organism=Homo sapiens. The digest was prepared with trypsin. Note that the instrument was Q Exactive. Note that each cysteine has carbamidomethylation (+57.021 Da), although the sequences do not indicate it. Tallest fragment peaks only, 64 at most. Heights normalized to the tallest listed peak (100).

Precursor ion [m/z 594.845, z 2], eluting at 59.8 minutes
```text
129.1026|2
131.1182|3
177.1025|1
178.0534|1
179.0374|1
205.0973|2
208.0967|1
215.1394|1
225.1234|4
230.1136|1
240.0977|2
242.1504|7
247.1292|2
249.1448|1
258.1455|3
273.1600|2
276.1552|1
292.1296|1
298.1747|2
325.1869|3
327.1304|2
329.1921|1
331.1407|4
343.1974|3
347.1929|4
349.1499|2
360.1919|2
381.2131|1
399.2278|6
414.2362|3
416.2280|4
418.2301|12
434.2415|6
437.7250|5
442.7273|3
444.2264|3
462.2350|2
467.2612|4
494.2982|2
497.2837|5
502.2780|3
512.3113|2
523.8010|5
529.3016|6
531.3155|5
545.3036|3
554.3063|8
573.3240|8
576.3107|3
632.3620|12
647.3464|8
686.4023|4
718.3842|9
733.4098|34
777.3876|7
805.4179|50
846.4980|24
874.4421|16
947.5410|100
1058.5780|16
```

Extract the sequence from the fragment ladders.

Precursor record: m/z 594.845 | charge 2+ | neutral mass 1187.675 Da.

Reading from the C-terminal end, the y series starts at water plus a proton (19.018):
y2 276.1552: +257.1374 = possibly E + K, or R + T (order not shown)
y3 347.1929: +71.0377 = A
y4 418.2301: +71.0372 = A
y5 531.3155: +113.0854 = L/I
y6 632.3620: +101.0465 = T
y7 733.4098: +101.0478 = T
y8 846.4980: +113.0882 = L/I
y9 947.5410: +101.0430 = T
From the final y ion to the whole peptide (MH+): 241.14 = possibly L/I + Q (order not shown)

The b series goes from the N-terminus, and its starting value is a proton (1.007):
b2 242.1504: +241.1431 = possibly L/I + Q (order not shown)
b3 343.1974: +101.0470 = T

These singly charged ions give only part of the sequence: (241.1431 Da)TLTTLAA(257.1374 Da). Any L could be I.

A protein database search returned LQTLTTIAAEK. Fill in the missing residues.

LQ weighs 241.143, for the gap of 241.1431.
EK weighs 257.138, for the gap of 257.1374.
Whole peptide: calculated 1187.676 Da, measured 1187.675.

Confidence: high, 99%
Annotation:
129.1026 y1-H2O
215.1394 int TL
225.1234 b2-NH3
230.1136 int QT
242.1504 b2
258.1455 y2-H2O
276.1552 y2
325.1869 b3-H2O
343.1974 b3
347.1929 y3
418.2301 y4
529.3016 y10-H2O^2+
531.3155 y5
632.3620 y6
733.4098 y7
846.4980 y8
947.5410 y9
1058.5780 y10-NH3